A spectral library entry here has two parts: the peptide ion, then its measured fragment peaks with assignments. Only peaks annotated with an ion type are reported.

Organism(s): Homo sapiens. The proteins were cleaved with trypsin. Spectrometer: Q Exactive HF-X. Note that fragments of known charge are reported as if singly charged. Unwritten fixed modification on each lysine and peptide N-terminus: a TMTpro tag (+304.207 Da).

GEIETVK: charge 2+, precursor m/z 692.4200
305.214 30 whole tag
334.241 3 a1
362.236 20 b1
451.321 91 y1
463.284 20 a2
491.279 77 b2
550.389 33 y2
576.369 16 a3
604.364 38 b3
651.438 44 y3
705.411 11 a4
733.406 65 b4
762.471 6 y4-H2O
780.479 29 y4
806.460 9 a5
816.444 23 b5-H2O
834.454 61 b5
893.564 15 y5
905.525 8 a6
915.511 21 b6-H2O
933.523 33 b6
1022.602 3 y6
1383.835 100 prec
Certainty: 99%

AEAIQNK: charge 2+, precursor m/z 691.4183
201.087 2 EA internal
305.214 39 whole tag
348.256 13 a1
376.252 44 b1
451.321 37 y1
477.300 7 a2
505.295 58 b2
548.338 15 a3
565.364 43 y2
576.333 90 b3
661.422 13 a4
675.412 7 y3-H2O
676.395 20 y3-NH3
689.417 64 b4
693.423 45 y3
789.480 7 y4-NH3
806.507 20 y4
817.475 41 b5
877.545 19 y5
903.525 4 a6
931.519 16 b6
1006.588 15 y6
1381.832 100 prec
Certainty: 99%

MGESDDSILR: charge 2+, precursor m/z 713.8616
112.087 8 imm. R-NH3
158.093 15 y1-NH3
175.119 92 y1
271.177 18 y2-NH3
288.203 8 y2
305.214 22 whole tag
318.094 4 SDD internal
401.288 5 y3
408.261 7 a1
436.256 14 b1
488.320 100 y4
603.347 59 y5
622.321 11 b3
718.374 4 y6
805.407 16 y7
824.380 8 b5
939.407 17 b6
991.472 13 y9
1008.429 9 b7-H2O
1026.439 22 b7
1426.720 46 prec
Certainty: 99%

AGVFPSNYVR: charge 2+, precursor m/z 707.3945
112.087 7 imm. R-NH3
120.081 21 imm. F
136.076 32 imm. Y
158.092 14 y1-NH3
175.119 82 y1
257.161 9 y2-NH3
274.188 8 y2
281.125 12 PSN-H2O internal
299.135 18 PSN internal
305.214 41 whole tag
348.256 16 a1
376.252 20 b1
433.273 19 b2
437.251 13 y3
462.198 23 PSNY internal
504.347 11 a3
532.342 48 b3
534.266 11 y4-NH3
561.267 7 PSNYV internal
651.416 7 a4
679.411 66 b4
718.352 22 y6-NH3
735.379 33 y6
865.420 15 y7-NH3
882.447 24 y7
1038.536 33 y9
1413.781 100 prec
Certainty: 99%

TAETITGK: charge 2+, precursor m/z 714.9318
302.135 3 AET internal
305.215 30 whole tag
378.268 8 a1
406.262 31 b1
449.307 4 a2
451.320 28 y1
459.288 3 b2-H2O
477.300 18 b2
508.342 38 y2
578.347 9 a3
591.380 3 y3-H2O
606.342 41 b3
609.390 53 y3
679.393 5 a4
689.379 11 b4-H2O
707.391 49 b4
722.474 18 y4
792.479 7 a5
802.464 14 b5-H2O
820.475 35 b5
823.522 19 y5
903.515 5 b6-H2O
921.521 23 b6
952.568 8 y6
978.545 11 b7
1023.603 12 y7
1428.858 100 prec
Certainty: 99%

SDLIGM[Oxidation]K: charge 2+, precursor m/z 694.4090
305.214 55 whole tag
364.252 7 a1
392.247 19 b1
451.321 64 y1
479.280 6 a2
507.274 100 b2
534.358 22 y2-CH4SO
591.380 72 y3-CH4SO
592.363 9 a3
620.359 77 b3
655.378 17 y3
704.464 20 y4-CH4SO
705.447 30 a4
733.443 67 b4
790.464 25 b5
817.548 22 y5-CH4SO
873.502 13 b6-CH4SO
932.576 7 y6-CH4SO
1387.808 16 prec
Certainty: 99%